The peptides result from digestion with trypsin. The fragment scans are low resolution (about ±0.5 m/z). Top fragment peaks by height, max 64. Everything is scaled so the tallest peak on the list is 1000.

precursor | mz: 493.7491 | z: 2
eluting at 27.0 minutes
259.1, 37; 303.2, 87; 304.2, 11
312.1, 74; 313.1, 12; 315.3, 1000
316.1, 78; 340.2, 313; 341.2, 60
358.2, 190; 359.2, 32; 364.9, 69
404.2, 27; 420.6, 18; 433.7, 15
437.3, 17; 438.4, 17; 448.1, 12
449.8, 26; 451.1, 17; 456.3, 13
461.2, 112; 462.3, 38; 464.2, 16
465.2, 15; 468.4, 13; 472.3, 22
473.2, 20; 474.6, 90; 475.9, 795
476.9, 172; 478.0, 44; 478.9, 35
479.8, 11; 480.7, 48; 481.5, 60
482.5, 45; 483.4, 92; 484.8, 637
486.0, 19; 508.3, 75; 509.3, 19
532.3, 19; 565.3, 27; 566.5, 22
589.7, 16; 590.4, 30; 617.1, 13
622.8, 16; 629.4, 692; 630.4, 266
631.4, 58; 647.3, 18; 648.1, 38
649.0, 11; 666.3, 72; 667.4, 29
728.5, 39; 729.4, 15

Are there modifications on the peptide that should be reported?
None to report.

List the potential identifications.
EEVPAGTQR
How sure: 99%
Not ruled out: none close

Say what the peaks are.
303.2 y2, 404.2 y3, 461.2 y4, 629.4 y6, 315.3 y6²⁺, 728.5 y7, 364.9 y7²⁺, 259.1 b2, 358.2 b3, 340.2 b3-H2O, 508.3 b5-H2O, 565.3 b6-H2O, 666.3 b7-H2O, 484.8 precursor-H2O²⁺, 359.2 b3+i, 462.3 y4+i, 509.3 b5-H2O+i, 630.4 y6+i, 667.4 b7-H2O+i, 729.4 y7+i

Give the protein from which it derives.
Lipoprotein (NCTC9828_00880, A0AB74H3S6, Streptococcus agalactiae), residues 84 to 92; it is shared, with other genes numbering 1.

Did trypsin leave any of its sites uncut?
No missed cleavages.

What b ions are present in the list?
b2 and b3.